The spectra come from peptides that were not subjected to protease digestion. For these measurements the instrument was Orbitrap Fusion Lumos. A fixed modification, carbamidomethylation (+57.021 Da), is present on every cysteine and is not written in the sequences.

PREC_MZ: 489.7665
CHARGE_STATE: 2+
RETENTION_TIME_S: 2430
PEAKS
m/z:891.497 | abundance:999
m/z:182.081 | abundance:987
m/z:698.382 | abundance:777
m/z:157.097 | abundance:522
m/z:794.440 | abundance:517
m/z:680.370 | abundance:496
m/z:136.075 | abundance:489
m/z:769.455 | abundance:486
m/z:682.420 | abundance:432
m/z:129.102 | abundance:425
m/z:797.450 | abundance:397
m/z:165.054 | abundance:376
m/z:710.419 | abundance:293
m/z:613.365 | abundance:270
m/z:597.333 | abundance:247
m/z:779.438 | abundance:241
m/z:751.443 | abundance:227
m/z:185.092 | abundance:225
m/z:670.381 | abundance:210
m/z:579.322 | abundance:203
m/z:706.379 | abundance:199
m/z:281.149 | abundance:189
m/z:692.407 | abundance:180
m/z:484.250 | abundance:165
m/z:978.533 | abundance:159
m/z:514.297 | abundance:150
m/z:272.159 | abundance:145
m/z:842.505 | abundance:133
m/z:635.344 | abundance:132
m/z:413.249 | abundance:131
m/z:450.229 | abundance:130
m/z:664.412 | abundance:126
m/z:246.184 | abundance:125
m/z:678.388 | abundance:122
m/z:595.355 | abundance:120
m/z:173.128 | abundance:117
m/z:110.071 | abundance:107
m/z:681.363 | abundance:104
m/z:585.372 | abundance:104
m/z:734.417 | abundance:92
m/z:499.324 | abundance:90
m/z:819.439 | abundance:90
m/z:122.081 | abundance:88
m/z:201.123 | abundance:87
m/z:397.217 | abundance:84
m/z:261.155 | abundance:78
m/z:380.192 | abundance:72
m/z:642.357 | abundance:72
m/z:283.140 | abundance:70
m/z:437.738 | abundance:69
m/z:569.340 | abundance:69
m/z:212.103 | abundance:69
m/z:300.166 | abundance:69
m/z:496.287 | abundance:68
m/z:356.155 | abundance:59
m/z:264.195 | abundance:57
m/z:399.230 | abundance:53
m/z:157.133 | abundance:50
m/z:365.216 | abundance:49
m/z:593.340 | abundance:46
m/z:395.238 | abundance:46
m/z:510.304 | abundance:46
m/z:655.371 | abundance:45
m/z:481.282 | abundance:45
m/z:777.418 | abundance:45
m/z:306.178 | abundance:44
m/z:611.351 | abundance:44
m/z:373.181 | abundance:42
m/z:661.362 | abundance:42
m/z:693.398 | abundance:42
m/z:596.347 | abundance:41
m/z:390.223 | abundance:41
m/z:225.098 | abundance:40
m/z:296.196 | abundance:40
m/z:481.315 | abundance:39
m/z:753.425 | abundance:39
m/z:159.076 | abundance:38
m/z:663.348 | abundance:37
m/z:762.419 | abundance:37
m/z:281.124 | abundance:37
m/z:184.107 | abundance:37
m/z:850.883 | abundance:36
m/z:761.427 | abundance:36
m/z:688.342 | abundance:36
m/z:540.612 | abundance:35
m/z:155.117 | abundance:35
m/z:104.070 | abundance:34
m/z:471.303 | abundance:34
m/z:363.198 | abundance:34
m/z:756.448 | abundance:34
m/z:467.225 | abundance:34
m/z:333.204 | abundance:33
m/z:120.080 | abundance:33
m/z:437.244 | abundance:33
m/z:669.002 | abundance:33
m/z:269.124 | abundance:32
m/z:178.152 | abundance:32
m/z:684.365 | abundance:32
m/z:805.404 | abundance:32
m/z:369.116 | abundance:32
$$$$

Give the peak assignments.
136.075 = Imm-Y, 157.097 = a2+, 173.128 = int. TV-CO, 182.081 = y1+, 184.107 = int. PN-CO, 185.092 = b2+, 201.123 = int. TV, 212.103 = int. PN, 269.124 = int. PNG, 281.124 = b3-H2O+, 281.149 = y2+, 300.166 = int. NGK, 356.155 = b4+, 390.223 = b8-H2O++, 397.217 = int. PNGK, 399.230 = b8++, 413.249 = int. NGKL, 437.244 = y8-H2O++, 437.738 = y8-NH3++, 467.225 = b5-NH3+, 484.250 = b5+, 510.304 = int. PNGKL, 569.340 = a6+, 579.322 = b6-H2O+, 597.333 = b6+, 611.351 = int. PNGKLT, 680.370 = b7-H2O+, 698.382 = b7+, 769.455 = a8+, 777.418 = y7-NH3+, 779.438 = b8-H2O+, 794.440 = y7+, 797.450 = b8+, 891.497 = y8+

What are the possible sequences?
- SPNGKLTVY | 99%

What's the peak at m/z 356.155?
Ion b4+ is the peak at m/z 356.155: the first 4 residues (SPNG), charge 1+.

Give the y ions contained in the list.
y1, y2, y7 and y8.

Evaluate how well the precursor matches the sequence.
The calculated value is m/z 489.7664, and the resulting error is +0.3 ppm.